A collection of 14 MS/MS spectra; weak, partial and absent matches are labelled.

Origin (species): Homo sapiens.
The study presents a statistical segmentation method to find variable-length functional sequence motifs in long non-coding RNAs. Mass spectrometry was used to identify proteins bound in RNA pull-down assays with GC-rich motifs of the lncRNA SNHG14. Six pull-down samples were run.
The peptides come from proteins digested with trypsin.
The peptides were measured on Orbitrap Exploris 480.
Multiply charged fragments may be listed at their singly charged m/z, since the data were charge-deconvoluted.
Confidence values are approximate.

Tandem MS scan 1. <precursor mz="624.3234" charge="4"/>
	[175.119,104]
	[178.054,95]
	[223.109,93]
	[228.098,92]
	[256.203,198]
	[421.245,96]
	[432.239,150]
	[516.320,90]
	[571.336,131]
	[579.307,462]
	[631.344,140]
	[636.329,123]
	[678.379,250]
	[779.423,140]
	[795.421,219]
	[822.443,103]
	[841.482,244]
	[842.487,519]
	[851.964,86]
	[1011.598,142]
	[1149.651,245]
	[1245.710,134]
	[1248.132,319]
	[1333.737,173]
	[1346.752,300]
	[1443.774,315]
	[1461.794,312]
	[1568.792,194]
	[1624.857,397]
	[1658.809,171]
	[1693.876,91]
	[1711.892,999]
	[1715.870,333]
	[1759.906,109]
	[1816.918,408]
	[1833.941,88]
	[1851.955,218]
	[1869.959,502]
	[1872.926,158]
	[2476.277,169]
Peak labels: 579.307 b5, 1816.918 y15, 1715.870 y14, 678.379 b6, 1568.792 y13, 432.239 b4, 779.423 b7
Proposed sequence: RGFAFVTFDDHDSVDK(cam)IVIQK
Estimated probability: 15%
Close rivals: RGFAFVTFDDH(cam)DSVDKIVIQK (10%); none of these (75%)
These differ only in where the modification sits.

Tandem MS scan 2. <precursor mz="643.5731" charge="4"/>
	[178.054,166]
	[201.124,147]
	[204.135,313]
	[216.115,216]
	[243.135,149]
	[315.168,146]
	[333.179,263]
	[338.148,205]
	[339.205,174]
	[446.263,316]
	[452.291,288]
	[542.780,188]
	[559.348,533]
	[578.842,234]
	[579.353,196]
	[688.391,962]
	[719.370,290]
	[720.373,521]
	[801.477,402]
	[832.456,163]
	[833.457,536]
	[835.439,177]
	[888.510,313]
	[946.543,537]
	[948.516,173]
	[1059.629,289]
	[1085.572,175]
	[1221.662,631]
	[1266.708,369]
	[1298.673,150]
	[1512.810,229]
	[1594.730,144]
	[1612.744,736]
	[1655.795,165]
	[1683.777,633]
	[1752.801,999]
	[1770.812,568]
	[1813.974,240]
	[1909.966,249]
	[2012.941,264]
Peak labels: 1752.801 b17-H2O, 688.391 y6, 1612.744 b15, 1683.777 b16, 1770.812 b17, 559.348 y5, 801.477 y7, 446.263 y4, 888.510 y8, 204.135 y2, 2012.941 b19, 333.179 y3, 216.115 a1, 1655.795 a16, 243.135 internal LE, 201.124 internal SL, 315.168 y3-H2O, 1594.730 b15-H2O
Proposed sequence: (cam)-WNTEDKVSHVSTGGGASLELLEGK
Estimated probability: 35%
Close rivals: none of these (65%)

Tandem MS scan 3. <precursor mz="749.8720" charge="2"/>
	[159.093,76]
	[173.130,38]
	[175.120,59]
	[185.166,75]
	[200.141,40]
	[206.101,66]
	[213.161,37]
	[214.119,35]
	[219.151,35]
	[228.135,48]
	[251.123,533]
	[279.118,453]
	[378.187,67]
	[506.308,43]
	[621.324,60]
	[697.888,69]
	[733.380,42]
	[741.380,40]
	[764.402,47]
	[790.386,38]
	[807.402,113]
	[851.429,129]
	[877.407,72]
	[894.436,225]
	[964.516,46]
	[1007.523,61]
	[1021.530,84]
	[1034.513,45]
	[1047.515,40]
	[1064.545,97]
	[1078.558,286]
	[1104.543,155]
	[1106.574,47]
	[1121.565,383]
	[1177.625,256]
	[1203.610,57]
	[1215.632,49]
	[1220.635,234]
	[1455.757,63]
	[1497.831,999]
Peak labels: 251.123 a2, 279.118 b2, 1121.565 y10, 1220.635 y11, 894.436 y7, 1104.543 y10-NH3, 807.402 y6, 1064.545 y9, 159.093 imm. W, 877.407 y7-NH3, 378.187 b3, 1007.523 y8, 621.324 y5, 1203.610 y11-NH3, 228.135 internal GGL, 1047.515 y9-NH3, 214.119 internal VGG
Proposed sequence: MFVGGLSWDTSK(carb)K
Estimated probability: 70%
Close rivals: MFVGGLSWDTSKK(carb) (20%)
These differ only in where the modification sits.
From protein: Heterogeneous nuclear ribonucleoprotein A/B (HNRNPAB, Q99729)

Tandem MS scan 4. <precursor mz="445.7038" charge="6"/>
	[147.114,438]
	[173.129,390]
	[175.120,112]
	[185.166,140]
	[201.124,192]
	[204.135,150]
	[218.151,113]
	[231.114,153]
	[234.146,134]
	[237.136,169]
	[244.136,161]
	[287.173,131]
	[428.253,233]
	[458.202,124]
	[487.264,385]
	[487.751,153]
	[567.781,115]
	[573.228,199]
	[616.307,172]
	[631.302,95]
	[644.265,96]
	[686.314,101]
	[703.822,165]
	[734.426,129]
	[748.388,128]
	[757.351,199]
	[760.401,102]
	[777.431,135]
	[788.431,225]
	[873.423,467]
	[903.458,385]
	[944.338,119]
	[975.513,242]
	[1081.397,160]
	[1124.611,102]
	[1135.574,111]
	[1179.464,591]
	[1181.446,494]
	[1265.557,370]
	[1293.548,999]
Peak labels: 1293.548 b10, 147.114 y1, 903.458 y8, 1265.557 a10, 428.253 y4-H2O, 788.431 y7, 201.124 y2-NH3, 237.136 b2, 703.822 b11²⁺, 487.751 y9²⁺, 458.202 internal ADDR, 218.151 y2
Proposed sequence: VHK(cam)EC(cam)C(cam)HGDLLEC(cam)ADDRADLAK
Estimated probability: 15%
Close rivals: VHKEC(cam)C(cam)H(cam)GDLLEC(cam)ADDRADLAK (10%); (cam)-VHKEC(cam)C(cam)HGDLLEC(cam)ADDRADLAK (5%); none of these (70%)
These differ only in where the modification sits.

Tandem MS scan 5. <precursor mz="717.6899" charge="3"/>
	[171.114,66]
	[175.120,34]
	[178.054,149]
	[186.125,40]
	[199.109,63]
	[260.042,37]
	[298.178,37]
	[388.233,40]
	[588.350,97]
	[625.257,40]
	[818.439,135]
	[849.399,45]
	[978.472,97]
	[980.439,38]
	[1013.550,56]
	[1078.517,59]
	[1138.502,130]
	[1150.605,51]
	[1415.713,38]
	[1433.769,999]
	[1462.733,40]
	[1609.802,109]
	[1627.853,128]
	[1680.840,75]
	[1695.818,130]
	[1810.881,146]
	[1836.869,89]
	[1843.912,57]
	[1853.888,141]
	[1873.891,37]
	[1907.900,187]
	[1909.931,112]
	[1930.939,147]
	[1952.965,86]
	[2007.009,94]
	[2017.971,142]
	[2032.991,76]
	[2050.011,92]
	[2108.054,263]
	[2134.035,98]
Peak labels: 1853.888 y15, 818.439 y7, 1138.502 y9, 978.472 y8, 588.350 y5, 2050.011 y17, 1836.869 y15-NH3, 1952.965 y16, 2032.991 y17-NH3, 171.114 a2, 199.109 b2, 388.233 y3, 298.178 b3, 175.120 y1
Proposed sequence: TPVSEKVTK(carb)C(cam)C(cam)TESLVNR
Estimated probability: 55%
Close rivals: TPVSEK(carb)VTKC(cam)C(cam)TESLVNR (30%); none of these (15%)
These differ only in where the modification sits.
From protein: Albumin (ALB, P02769)

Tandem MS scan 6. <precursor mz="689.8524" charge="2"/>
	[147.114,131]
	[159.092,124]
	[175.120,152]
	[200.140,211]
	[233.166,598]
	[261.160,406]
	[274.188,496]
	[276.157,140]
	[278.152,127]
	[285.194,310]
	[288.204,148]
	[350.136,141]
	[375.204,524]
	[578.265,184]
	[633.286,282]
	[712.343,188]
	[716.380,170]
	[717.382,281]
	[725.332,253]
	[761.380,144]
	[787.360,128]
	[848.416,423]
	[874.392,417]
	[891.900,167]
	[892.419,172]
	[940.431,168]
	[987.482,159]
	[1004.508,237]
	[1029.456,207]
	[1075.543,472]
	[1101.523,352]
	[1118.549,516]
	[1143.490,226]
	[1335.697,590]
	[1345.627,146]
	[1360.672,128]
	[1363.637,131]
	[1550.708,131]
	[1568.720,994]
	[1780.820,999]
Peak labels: no assignments
Proposed sequence: not identified

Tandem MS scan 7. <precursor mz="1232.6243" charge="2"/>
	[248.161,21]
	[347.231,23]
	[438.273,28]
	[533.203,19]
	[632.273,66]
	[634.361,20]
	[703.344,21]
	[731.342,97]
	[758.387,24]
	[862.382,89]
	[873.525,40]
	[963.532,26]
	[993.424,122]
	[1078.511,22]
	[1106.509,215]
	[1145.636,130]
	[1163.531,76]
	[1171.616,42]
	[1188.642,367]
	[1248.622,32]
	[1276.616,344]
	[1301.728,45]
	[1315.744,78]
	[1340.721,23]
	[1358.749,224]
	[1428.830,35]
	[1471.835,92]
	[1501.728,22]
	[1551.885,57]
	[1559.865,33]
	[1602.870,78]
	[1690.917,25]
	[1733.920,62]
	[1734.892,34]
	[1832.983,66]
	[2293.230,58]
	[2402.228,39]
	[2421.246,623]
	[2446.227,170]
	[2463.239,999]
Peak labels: 1188.642 y11, 1276.616 b11, 1358.749 y13, 1106.509 b9, 993.424 b8, 731.342 b6, 1471.835 y14, 862.382 b7, 1602.870 y15, 1163.531 b10, 1832.983 y17, 632.273 b5, 1733.920 y16, 1301.728 y12, 1171.616 y11-NH3, 1248.622 a11, 963.532 y8, 347.231 y3, 1078.511 a9, 1501.728 b14, 248.161 y2, 703.344 a6, 634.361 y5, 533.203 b4
Proposed sequence: KDC(cam)EVVMMIGLPGAGK(carb)TTWVTK
Estimated probability: 85%
Close rivals: none of these (15%)
Molecular formula: C107H178N28O32S3; From protein: Heterogeneous nuclear ribonucleoprotein U (HNRNPU, Q00839)

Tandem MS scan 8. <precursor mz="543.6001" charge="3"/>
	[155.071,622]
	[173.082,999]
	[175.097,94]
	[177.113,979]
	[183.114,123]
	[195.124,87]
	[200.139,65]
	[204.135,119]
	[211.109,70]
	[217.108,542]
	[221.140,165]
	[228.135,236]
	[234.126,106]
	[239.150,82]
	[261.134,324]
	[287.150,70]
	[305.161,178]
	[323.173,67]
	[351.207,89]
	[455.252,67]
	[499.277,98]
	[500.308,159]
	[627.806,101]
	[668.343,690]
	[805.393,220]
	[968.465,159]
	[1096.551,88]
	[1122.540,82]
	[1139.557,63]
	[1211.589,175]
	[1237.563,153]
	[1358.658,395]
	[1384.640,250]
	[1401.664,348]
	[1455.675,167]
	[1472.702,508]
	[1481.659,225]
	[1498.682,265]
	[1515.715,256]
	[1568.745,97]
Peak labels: 668.343 y6, 1401.664 y11, 1498.682 y12-NH3, 1515.715 y12, 1384.640 y11-NH3, 228.135 b2, 805.393 y7, 968.465 y8, 1237.563 y10-NH3, 204.135 y2, 627.806 y10²⁺, 351.207 y3, 1122.540 y9-NH3, 211.109 b2-NH3, 200.139 a2, 1139.557 y9
Proposed sequence: INFDK(carb)YHPGYFGK
Estimated probability: 90%
Close rivals: nothing close
Molecular formula: C78H105N19O20; From protein: Large ribosomal subunit protein uL15 (RPL27A, P46776)

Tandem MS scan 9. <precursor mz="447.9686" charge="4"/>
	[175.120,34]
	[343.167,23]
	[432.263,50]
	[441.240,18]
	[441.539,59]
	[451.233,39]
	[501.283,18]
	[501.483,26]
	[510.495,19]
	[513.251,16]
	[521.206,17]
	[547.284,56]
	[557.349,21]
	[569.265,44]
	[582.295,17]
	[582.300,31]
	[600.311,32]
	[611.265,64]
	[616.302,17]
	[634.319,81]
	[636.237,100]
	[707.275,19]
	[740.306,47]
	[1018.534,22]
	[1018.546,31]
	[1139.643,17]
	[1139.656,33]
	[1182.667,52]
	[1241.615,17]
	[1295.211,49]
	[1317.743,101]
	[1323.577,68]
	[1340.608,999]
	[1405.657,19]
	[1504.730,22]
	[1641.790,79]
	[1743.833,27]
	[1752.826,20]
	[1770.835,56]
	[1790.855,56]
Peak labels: 1641.790 y15, 1018.534 y10, 1504.730 y14, 1405.657 y13, 513.251 b4
Proposed sequence: FHVEEEGKGK(cam)DASGNK
Estimated probability: 15%
Close rivals: FHVEEEGK(cam)GKDASGNK (15%); none of these (70%)
These differ only in where the modification sits.

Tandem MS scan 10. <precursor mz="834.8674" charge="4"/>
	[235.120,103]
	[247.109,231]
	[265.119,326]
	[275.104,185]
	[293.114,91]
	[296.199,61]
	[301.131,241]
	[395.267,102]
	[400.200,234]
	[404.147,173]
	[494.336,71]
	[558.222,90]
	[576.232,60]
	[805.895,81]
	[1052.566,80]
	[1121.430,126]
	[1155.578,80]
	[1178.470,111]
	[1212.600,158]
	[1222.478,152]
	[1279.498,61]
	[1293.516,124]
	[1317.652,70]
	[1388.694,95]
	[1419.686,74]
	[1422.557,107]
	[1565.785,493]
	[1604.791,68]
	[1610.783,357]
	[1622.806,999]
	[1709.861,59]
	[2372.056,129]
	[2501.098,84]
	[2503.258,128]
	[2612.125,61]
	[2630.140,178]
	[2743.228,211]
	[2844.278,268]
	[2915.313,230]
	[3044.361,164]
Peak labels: 1622.806 y13, 265.119 a2, 2844.278 y23, 2915.313 y24, 2743.228 y22, 275.104 b2-H2O, 2630.140 y21, 404.147 b3-H2O, 3044.361 y25, 2372.056 y19, 235.120 internal PH, 1388.694 y11, 293.114 b2, 2501.098 y20, 1317.652 y10, 1604.791 y13-H2O, 2612.125 y21-H2O, 576.232 b5-H2O
Proposed sequence: EYEATLEEC(cam)C(cam)AKDDPHAC(cam)YSTVFDK(cam)LK
Estimated probability: 30%
Close rivals: EYEATLEEC(cam)C(cam)AKDDPHAC(cam)YSTVFD(cam)KLK (5%); none of these (65%)
These differ only in where the modification sits.

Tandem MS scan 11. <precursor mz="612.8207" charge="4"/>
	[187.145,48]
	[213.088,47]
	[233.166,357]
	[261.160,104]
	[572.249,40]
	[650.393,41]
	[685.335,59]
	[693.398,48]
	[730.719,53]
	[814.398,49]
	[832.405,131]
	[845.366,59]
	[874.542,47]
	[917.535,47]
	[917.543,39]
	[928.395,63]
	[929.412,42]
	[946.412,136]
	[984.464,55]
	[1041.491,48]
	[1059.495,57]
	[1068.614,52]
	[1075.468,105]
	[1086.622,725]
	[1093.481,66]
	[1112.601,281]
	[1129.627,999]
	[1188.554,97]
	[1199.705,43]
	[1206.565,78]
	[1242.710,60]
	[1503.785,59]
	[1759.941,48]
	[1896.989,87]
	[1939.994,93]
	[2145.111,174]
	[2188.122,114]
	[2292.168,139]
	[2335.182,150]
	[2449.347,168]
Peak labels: 1129.627 y9, 233.166 a2, 1112.601 y9-NH3, 2335.182 y19, 832.405 b7, 2188.122 y18, 261.160 b2, 1188.554 b10-H2O, 1939.994 y16, 1206.565 b10, 1242.710 y10, 1503.785 y12, 814.398 b7-H2O, 213.088 internal PD, 917.543 y7
Proposed sequence: LFTFHADIC(cam)TLPDTEK(carb)QIKK
Estimated probability: 20%
Close rivals: LFTFHADIC(cam)TLPDTEKQIK(carb)K (20%); none of these (60%)
These differ only in where the modification sits.

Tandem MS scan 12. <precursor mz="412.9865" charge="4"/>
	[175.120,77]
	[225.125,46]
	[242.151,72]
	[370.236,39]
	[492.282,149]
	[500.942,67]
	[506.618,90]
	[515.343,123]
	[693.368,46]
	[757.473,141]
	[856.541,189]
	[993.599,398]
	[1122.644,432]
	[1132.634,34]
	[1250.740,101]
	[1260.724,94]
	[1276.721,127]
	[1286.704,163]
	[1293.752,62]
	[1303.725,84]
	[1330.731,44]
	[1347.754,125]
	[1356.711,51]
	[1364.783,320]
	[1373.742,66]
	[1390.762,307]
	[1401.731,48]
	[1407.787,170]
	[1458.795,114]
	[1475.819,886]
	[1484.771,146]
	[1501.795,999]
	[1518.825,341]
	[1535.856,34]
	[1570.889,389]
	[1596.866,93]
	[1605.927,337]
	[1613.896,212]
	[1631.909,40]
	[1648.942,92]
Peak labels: 1122.644 y9, 993.599 y8, 1518.825 y12-NH3, 1390.762 y11-NH3, 856.541 y7, 1407.787 y11, 492.282 b12³⁺, 757.473 y6, 1276.721 y10-NH3, 515.343 y4, 1648.942 prec, 175.120 y1, 242.151 b2, 1293.752 y10, 225.125 b2-NH3, 370.236 y6-H2O²⁺, 1535.856 y12
Proposed sequence: LQNK(carb)EHVIEALRR
Estimated probability: 75%
Close rivals: none of these (25%)

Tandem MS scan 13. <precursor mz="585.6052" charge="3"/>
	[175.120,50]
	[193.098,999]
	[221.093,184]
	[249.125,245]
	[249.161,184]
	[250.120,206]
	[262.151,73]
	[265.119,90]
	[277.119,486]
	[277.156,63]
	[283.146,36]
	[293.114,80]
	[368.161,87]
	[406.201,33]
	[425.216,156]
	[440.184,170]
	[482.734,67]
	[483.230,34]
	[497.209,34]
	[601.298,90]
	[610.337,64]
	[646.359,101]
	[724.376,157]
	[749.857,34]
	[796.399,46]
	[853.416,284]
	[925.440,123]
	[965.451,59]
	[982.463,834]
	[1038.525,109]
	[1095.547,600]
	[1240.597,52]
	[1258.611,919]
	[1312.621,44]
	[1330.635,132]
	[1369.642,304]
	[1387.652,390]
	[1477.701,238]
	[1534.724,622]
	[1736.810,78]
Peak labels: 193.098 a2, 1258.611 y9, 982.463 y7, 1534.724 y11, 1095.547 y8, 277.119 internal FE, 1387.652 y10, 1369.642 y10-H2O, 853.416 y6, 249.125 internal FE-CO, 221.093 b2, 249.161 internal YI-CO, 440.184 internal YFE, 724.376 y5, 425.216 y3, 265.119 internal EY-CO, 368.161 b3, 293.114 internal EY, 262.151 y2, 482.734 y7-H2O²⁺, 610.337 y4, 277.156 internal YI, 1240.597 y9-H2O, 175.120 y1, 497.209 b4, 406.201 internal EYI
Proposed sequence: GYFEYIEENK(cam)YSR
Estimated probability: 75%
Close rivals: none of these (25%)

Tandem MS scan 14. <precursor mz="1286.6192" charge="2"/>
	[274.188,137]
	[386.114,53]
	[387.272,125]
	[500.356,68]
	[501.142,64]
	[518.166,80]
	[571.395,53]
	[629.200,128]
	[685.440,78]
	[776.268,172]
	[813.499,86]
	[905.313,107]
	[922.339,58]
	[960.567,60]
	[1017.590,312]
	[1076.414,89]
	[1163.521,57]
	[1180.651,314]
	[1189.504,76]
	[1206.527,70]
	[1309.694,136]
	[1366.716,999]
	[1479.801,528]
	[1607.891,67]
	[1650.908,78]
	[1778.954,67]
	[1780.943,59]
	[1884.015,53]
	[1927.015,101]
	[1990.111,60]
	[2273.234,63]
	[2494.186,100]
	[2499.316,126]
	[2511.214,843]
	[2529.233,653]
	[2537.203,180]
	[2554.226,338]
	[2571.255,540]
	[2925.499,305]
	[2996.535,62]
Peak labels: 1366.716 y12, 1479.801 y13, 1180.651 y10, 1017.590 y9, 776.268 b6-NH3, 274.188 y2, 1309.694 y11, 629.200 b5-NH3, 387.272 y3, 905.313 b7-NH3, 1927.015 y16, 1076.414 b8-NH3, 813.499 y7, 518.166 b4, 685.440 y6, 1650.908 y14, 1189.504 b9-NH3, 1206.527 b9, 500.356 y4, 501.142 b4-NH3, 960.567 y8, 922.339 b7, 571.395 y5, 386.114 b3-NH3
Proposed sequence: QNC(cam)DQFEK(carb)LGEYGFQNALIVR
Estimated probability: 90%
Close rivals: nothing close
Molecular formula: C112H170N32O36S; From protein: Albumin (ALB, P02769)